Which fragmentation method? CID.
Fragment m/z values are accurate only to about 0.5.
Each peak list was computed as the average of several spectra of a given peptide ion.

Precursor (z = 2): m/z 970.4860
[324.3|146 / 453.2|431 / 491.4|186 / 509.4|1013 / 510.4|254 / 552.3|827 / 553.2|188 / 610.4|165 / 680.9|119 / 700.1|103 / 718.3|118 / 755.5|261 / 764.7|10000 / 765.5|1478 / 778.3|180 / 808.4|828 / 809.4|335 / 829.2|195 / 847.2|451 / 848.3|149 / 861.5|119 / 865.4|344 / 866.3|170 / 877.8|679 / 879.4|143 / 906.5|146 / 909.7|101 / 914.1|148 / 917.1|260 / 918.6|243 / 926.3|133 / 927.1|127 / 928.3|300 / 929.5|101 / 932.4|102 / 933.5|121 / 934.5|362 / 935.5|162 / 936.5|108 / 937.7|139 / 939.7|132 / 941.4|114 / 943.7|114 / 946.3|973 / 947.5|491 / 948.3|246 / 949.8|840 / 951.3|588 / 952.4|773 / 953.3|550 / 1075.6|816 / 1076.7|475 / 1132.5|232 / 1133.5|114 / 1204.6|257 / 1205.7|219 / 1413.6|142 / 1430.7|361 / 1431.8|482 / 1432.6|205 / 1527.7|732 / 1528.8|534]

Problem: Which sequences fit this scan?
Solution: EGPEPPEEVPAPTTPPAPK
Posterior probability: 0.99

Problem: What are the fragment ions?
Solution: 764.7 = y15++ | 509.4 = y5 | 946.3 = b9-H2O | 808.4 = y8 | 1075.6 = y11 | 1527.7 = y15 | 877.8 = y17++ | 1431.8 = b14 | 1076.7 = y11 isotope | 847.2 = b8-H2O | 1430.7 = y14 | 865.4 = b8 | 809.4 = y8 isotope | 755.5 = y15-H2O++ | 1204.6 = y12 | 1132.5 = b11 | 1205.7 = y12 isotope | 866.3 = b8 isotope | 848.3 = b8-H2O isotope | 1133.5 = b11 isotope

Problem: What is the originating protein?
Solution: Protein PRRC2A (Prrc2a, Q6MG48), residues 596 to 614.

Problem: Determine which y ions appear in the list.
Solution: y5, y8, y11, y12, y14, y15 and y17.

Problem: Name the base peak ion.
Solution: Ion: y15++. m/z: 764.7. Corresponds to the last 15 residues (PPEEVPAPTTPPAPK), charge 2+.

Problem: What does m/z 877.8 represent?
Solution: For m/z 877.8, the assignment is y17++: the last 17 residues (PEPPEEVPAPTTPPAPK), charge 2+.